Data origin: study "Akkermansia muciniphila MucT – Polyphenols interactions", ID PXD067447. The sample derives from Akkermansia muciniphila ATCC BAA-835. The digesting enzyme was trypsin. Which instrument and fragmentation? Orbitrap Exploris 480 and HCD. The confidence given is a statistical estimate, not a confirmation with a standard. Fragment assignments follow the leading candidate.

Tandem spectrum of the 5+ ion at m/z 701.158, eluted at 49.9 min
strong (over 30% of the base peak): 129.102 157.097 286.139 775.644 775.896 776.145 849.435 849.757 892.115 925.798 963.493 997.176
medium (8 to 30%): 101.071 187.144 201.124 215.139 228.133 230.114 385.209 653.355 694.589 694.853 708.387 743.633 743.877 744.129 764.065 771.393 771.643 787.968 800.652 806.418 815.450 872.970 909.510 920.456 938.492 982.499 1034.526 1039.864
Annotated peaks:
708.387: y12 2+
815.450: y14 2+
872.970: y15 2+
938.492: y16 2+
806.418: y21 3+
849.435: y22 3+
892.115: y23 3+
925.798: y24 3+
963.493: y25 3+
997.176: y26 3+
1039.864: y27 3+
157.097: b2
286.139: b3
385.209: b4
129.102: a2
187.144: int TL-CO
215.139: int TL
228.133: int VQ
230.114: int QT
101.071: immonium Q
Peptide matches:
* GVEVQTLTQEEARNAMDTLIARVEEWKAEGK | very likely
Modifications: none
Formula: C149H245N43O52S
Intensity explained: 55%
Bonds covered: 13 of 30
Organism: Akkermansia muciniphila
Observed mass: 3500.754 Da
Order not shown by the fragments: G1-V2, E11-A15, T18-L19, I20-K31